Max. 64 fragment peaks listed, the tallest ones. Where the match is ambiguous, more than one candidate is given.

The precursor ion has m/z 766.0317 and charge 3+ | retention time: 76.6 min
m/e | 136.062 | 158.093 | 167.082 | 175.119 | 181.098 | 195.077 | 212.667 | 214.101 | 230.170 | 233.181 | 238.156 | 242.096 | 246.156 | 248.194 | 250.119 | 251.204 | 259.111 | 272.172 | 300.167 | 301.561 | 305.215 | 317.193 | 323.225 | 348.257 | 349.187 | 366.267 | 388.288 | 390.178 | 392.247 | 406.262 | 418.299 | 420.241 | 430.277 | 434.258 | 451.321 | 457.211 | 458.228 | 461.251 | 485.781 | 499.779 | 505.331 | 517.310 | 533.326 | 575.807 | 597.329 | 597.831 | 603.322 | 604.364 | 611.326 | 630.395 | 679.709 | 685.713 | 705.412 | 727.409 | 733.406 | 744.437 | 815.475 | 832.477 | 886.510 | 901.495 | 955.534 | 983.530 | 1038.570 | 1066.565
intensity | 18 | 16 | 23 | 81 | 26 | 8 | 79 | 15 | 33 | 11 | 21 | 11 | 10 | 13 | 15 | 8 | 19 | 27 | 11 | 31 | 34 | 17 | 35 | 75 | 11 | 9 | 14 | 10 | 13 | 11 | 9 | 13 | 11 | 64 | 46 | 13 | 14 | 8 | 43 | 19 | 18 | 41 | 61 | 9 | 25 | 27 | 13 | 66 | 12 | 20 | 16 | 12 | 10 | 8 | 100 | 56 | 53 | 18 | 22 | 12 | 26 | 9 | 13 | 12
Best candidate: [TMTpro]-EVAEVS[Phospho]PM[Oxidation]S[Phospho]AANISIAAR
Probability: 90%
Modified residues: a TMTpro tag on the N-terminus, phosphorylation on S6, oxidation on M8 and phosphorylation on S9; Theoretical neutral mass: 2295.0544 Da; Backbone bonds with an ion: 14 of 17; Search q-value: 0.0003; From protein: Voltage-dependent N-type calcium channel subunit alpha-1B (Cacna1b, O55017); Residues: 740-757; Taxon: Mus musculus; Observed mass: 2295.073 Da; Order not fixed by the main ion series: S6-S9
Interpreted peaks: 733.406 b4, 175.119 y1, 604.364 b3, 434.258 b1, 533.326 b2, 744.437 y7, 815.475 y8, 517.310 y5, 305.215 intact tag, 955.534 y10-H3PO4, 886.510 y9, 630.395 y6, 832.477 b5, 505.331 a2, 317.193 y3, 158.093 y1-NH3, 901.495 b6-H3PO4, 406.262 a1, 430.277 y4, 300.167 y3-NH3, 246.156 y2, 705.412 a4, 727.409 y7-NH3

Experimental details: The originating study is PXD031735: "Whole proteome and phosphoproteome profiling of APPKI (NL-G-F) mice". Source organism: Mus musculus. Brain proteome and phosphoproteome of APP knock-in (NL-G-F) mice were profiled with TMT labelling and compared with wild type controls to understand molecular changes in amyloid pathology. The sample: material: brain. The protease used was trypsin. Acquisition details: instrument Q Exactive HF, fragmentation HCD.